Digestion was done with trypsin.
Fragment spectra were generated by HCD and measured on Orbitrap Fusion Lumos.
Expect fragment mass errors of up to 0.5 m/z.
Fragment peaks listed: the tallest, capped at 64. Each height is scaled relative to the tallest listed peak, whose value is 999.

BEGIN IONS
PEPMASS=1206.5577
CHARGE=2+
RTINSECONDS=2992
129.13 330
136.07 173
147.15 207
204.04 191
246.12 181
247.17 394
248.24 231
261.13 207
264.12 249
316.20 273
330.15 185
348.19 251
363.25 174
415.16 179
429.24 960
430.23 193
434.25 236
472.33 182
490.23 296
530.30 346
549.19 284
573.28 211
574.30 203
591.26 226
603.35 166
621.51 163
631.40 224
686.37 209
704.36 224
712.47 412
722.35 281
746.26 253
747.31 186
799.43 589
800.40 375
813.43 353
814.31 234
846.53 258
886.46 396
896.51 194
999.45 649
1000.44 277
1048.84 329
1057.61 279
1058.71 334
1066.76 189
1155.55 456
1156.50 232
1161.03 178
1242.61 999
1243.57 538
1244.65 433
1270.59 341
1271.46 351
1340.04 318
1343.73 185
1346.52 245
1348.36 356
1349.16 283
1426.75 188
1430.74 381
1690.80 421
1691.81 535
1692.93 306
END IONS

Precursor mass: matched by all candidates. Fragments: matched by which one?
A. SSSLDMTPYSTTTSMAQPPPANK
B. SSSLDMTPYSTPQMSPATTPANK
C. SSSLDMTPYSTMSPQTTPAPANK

SSSLDMTPYSTPQMSPATTPANK, choice B.

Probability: 0.99
Peak identities:
m/z 129.13: y1-H2O
m/z 136.07: imm Y
m/z 147.15: y1
m/z 261.13: y2
m/z 429.24: y4
m/z 430.23: y4 M+1
m/z 472.33: b5-H2O
m/z 490.23: b5
m/z 530.30: y5
m/z 573.28: y11^2+
m/z 603.35: b6-H2O
m/z 631.40: y6
m/z 704.36: b7-H2O
m/z 722.35: b7
m/z 799.43: y8
m/z 800.40: y8 M+1
m/z 886.46: y9
m/z 896.51: y17^2+
m/z 999.45: y10-H2O
m/z 1242.61: y12
m/z 1243.57: y12 M+1
m/z 1343.73: y13
m/z 1430.74: y14
m/z 1690.80: y16
m/z 1691.81: y16 M+1